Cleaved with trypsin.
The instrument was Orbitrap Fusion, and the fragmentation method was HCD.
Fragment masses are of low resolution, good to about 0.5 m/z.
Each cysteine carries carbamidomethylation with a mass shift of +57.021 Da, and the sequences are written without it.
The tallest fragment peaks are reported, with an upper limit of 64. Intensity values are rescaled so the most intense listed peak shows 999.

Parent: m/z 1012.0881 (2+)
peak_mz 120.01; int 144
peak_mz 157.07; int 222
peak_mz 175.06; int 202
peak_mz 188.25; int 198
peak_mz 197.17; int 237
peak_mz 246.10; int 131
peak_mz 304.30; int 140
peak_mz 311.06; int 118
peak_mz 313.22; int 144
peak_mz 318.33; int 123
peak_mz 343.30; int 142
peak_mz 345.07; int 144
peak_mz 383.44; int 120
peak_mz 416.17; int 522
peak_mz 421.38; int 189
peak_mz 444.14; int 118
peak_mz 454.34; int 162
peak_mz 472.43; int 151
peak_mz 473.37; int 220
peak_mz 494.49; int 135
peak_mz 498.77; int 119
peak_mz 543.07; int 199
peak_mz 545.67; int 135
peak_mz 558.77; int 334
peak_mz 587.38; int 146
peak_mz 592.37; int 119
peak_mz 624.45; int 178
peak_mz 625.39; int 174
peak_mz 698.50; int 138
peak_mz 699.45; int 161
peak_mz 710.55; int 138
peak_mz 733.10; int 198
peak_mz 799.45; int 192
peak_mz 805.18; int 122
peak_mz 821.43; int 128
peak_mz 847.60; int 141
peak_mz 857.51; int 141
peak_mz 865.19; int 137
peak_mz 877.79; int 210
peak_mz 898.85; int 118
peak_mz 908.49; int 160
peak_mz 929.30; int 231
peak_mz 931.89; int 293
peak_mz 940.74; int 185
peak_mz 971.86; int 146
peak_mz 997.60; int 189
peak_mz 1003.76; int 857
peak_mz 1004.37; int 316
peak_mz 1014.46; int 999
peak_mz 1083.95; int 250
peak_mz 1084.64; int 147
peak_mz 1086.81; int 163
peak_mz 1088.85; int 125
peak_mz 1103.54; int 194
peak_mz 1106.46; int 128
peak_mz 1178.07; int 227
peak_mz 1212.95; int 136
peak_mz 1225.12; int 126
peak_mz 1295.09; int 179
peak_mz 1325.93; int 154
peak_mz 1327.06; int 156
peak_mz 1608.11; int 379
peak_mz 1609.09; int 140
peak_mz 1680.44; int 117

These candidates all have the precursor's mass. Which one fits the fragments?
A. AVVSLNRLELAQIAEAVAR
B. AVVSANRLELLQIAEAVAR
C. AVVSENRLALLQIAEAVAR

It is B, AVVSANRLELLQIAEAVAR. Compare the matched b and y ions: 9 for A, 14 for B and 11 for C.

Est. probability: 0.99
Labelled peaks: y(1) = 175.06; y(2) = 246.10; y(4) = 416.17; y(5) = 545.67; b(7) = 698.50; y(8) = 857.51; y(16) 2+ = 877.79; b(9) = 940.74; y(10) = 1083.95; y(11) = 1212.95; b(12) = 1295.09; y(12) = 1325.93; y(12) iso1 = 1327.06; b(15) = 1608.11; b(15) iso1 = 1609.09